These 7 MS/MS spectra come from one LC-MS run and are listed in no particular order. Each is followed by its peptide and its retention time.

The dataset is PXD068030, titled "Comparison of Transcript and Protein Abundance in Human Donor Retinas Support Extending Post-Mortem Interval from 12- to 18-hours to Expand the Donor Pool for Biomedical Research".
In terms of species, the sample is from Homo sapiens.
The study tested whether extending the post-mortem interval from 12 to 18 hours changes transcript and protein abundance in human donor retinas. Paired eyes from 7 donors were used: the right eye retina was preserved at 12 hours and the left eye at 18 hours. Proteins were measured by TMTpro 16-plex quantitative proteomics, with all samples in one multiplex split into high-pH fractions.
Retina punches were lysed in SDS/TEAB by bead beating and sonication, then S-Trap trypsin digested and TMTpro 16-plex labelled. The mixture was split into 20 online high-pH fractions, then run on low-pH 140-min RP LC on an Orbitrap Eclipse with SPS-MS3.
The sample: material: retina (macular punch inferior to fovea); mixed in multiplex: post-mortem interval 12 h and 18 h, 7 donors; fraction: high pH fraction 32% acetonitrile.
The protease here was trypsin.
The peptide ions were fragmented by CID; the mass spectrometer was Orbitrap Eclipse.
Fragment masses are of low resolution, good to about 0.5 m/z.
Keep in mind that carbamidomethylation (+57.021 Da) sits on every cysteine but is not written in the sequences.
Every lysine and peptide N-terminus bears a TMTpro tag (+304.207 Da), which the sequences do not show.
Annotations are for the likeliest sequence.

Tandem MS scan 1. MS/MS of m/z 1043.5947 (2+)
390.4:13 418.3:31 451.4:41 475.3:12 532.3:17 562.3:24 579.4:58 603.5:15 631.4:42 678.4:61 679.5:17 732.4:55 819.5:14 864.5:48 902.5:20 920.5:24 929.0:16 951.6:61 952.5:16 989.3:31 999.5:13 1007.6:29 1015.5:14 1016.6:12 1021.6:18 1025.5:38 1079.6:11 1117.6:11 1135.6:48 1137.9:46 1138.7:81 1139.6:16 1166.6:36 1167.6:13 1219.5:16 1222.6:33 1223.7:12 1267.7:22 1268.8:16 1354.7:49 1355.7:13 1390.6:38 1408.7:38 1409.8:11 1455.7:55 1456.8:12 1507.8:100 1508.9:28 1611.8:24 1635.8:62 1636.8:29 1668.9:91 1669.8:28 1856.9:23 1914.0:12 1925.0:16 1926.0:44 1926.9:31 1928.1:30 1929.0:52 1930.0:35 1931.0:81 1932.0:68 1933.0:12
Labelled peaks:
- b12, 1507.8
- y13, 1668.9
- b13, 1635.8
- y3, 678.4
- y5, 951.6
- y2, 579.4
- b5, 732.4
- y10, 1455.7
- y9, 1354.7
- y4, 864.5
- b9, 1135.6
- b4, 631.4
- y1, 451.4
- b11, 1408.7
- y7, 1166.6
- b10, 1222.6
- b1, 418.3
- b13 iso1, 1636.8
- b8, 1007.6
- b12 iso1, 1508.9
- y13 iso1, 1669.8
- b7, 920.5
- y12, 1611.8
- y2-NH3, 562.3
- y8, 1267.7
- b7-H2O, 902.5
- y3 iso1, 679.5
- b3, 532.3
- y8 iso1, 1268.8
- y5 iso1, 952.5
- b6, 819.5
- y9 iso1, 1355.7
- y7 iso1, 1167.6
- a1, 390.4
- b2, 475.3
- y10 iso1, 1456.8
- b10 iso1, 1223.7
- b11 iso1, 1409.8
- y6, 1079.6
- b9-H2O, 1117.6
Peptide: IGGVTSTSQSWVQK
Chance of being right: 99%
Recorded at 61.1 min

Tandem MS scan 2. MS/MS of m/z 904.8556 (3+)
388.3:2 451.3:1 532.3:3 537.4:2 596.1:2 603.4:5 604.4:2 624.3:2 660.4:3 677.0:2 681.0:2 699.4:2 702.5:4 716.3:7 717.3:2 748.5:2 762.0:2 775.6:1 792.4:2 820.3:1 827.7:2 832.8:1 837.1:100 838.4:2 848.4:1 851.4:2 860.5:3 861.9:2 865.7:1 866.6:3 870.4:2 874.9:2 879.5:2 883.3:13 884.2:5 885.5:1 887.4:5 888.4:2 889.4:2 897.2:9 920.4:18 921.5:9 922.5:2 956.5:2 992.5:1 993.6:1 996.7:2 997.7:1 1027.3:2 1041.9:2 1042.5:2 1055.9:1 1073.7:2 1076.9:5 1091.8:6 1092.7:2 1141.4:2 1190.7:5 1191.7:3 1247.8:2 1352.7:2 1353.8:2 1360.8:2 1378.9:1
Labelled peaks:
- b18+++, 837.1
- y7, 920.4
- b12++, 897.2
- y7 iso1, 921.5
- b8, 1091.8
- b9, 1190.7
- b15++, 1076.9
- b9 iso1, 1191.7
- b10++, 624.3
- b16++, 1141.4
- b10, 1247.8
- b11, 1360.8
- b8 iso1, 1092.7
Peptide: EIISSASVVGLKPYVENIW
Chance of being right: 99%
Recorded at 101.2 min

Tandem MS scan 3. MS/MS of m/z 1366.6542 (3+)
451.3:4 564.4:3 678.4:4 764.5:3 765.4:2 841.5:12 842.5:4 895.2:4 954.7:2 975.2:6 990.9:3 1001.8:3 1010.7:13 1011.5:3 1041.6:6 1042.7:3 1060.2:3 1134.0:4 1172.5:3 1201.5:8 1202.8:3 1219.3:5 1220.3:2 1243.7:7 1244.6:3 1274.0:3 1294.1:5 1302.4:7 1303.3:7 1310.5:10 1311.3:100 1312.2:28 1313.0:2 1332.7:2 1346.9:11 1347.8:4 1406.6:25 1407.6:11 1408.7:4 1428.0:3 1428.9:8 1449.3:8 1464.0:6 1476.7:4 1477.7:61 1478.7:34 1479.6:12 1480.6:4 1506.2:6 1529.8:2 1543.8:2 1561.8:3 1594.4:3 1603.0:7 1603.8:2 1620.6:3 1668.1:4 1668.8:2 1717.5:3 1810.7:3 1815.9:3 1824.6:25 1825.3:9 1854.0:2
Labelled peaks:
- y21++, 1311.3
- b10, 1477.7
- b10 iso1, 1478.7
- b9, 1406.6
- b30++, 1824.6
- y15++, 1010.7
- y4, 841.5
- b9 iso1, 1407.6
- y22++, 1346.9
- y7, 1201.5
- b24++, 1449.3
- b8, 1243.7
- y6, 1041.6
- y4 iso1, 842.5
- y3, 678.4
- b8 iso1, 1244.6
- b7, 1172.5
- y6 iso1, 1042.7
- y16++, 1060.2
- y26++, 1594.4
- y28++, 1717.5
- y10, 1561.8
- b4, 764.5
- y2, 564.4
- y5, 954.7
- y8, 1332.7
- y30++, 1854.0
Peptide: SSWVM[Oxidation]TCAYAPSGNFVACGGLDNMCSIYNLK
Chance of being right: 90%
Recorded at 92.9 min

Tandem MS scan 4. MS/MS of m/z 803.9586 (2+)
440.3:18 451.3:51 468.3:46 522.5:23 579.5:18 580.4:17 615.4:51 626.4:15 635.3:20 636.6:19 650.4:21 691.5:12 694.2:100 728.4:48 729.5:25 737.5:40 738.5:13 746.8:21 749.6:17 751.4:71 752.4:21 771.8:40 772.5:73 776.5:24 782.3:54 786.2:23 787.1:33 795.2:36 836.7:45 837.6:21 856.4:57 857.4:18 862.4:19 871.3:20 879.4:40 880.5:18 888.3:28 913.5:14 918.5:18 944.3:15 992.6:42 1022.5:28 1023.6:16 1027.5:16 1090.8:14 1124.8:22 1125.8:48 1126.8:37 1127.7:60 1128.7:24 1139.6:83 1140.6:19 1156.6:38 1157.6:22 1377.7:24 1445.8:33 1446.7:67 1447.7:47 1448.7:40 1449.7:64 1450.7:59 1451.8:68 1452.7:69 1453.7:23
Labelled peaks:
- y7, 1139.6
- y4, 751.4
- b4, 856.4
- b2, 615.4
- y1, 451.3
- b3, 728.4
- b1, 468.3
- y6, 992.6
- y5, 879.4
- b7, 1156.6
- p-H2O++, 795.2
- b3 iso1, 729.5
- b7 iso1, 1157.6
- y4 iso1, 752.4
- y5-NH3, 862.4
- y7 iso1, 1140.6
- b4 iso1, 857.4
- a1, 440.3
- y5 iso1, 880.5
- b6, 1027.5
- b5, 913.5
Peptide: YFLQGNEK
Chance of being right: 99%
Recorded at 55.7 min

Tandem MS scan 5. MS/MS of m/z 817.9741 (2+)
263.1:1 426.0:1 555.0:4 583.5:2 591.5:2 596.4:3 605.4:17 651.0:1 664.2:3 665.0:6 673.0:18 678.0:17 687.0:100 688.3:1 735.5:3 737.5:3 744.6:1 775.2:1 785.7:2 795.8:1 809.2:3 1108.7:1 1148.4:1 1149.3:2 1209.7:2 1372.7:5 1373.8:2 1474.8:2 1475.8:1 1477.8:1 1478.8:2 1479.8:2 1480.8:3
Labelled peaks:
- b7++, 687.0
- b6++, 605.4
- b7-H2O++, 678.0
- b7, 1372.7
- b5++, 555.0
- b8++, 735.5
- b6-H2O++, 596.4
- b1, 737.5
- b6, 1209.7
- b7 iso1, 1373.8
- y2, 263.1
- b5, 1108.7
Peptide: KLGSNTYPF
Chance of being right: 99%
Recorded at 62.5 min

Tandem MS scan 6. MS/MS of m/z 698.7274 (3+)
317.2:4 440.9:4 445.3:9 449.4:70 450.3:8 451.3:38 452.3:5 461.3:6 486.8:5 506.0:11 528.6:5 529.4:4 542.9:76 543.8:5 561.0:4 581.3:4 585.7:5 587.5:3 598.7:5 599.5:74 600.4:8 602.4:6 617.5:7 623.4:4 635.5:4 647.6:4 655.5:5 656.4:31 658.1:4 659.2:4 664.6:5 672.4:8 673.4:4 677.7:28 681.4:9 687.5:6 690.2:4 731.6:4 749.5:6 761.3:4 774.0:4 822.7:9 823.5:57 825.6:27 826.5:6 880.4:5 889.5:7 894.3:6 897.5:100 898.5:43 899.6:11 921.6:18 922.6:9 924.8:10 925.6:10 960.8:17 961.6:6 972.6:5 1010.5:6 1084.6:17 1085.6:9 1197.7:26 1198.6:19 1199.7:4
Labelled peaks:
- y8, 897.5
- b7++, 542.9
- b8++, 599.5
- y8++, 449.4
- y8 iso1, 898.5
- b12++, 825.6
- b8, 1197.7
- b8 iso1, 1198.6
- b6, 921.6
- b15++, 960.8
- b7, 1084.6
- y9++, 506.0
- b14++, 924.8
- b6 iso1, 922.6
- y4, 445.3
- b7 iso1, 1085.6
- y6, 672.4
- b13++, 889.5
- b3, 602.4
- b4, 749.5
- y9, 1010.5
- y3, 317.2
- b4-H2O, 731.6
- y10++, 587.5
Peptide: ALLFGDYLPQNIQAAR
Chance of being right: 99%
Recorded at 86.2 min

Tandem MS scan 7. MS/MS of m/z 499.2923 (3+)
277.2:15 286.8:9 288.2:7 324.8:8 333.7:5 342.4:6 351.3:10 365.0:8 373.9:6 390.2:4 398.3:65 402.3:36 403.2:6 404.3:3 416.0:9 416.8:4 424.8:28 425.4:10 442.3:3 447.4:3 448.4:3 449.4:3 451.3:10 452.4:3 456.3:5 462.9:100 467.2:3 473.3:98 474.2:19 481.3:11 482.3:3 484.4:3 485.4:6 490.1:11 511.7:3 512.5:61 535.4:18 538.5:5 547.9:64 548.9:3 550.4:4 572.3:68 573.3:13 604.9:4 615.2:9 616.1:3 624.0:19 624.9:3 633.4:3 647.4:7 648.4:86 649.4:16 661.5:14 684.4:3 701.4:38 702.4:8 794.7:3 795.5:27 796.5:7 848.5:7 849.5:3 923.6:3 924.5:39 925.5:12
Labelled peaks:
- b5++, 462.9
- y4, 473.3
- b3, 648.4
- y5, 572.3
- b4++, 398.3
- b7++, 547.9
- b6++, 512.5
- b5, 924.5
- y6, 701.4
- y3, 402.3
- y7++, 424.8
- b4, 795.5
- y4 iso1, 474.2
- b2, 535.4
- b3 iso1, 649.4
- b9++, 661.5
- y5 iso1, 573.3
- b5 iso1, 925.5
- y8++, 481.3
- y6++, 351.3
- y7-H2O++, 416.0
- y5++, 286.8
- y6 iso1, 702.4
- y7, 848.5
- y2, 288.2
- b4 iso1, 796.5
- y3 iso1, 403.2
- y4-NH3, 456.3
- b8++, 604.9
- y6-NH3, 684.4
- y7 iso1, 849.5
Peptide: VMLFEVANLR
Chance of being right: 99%
Recorded at 84.3 min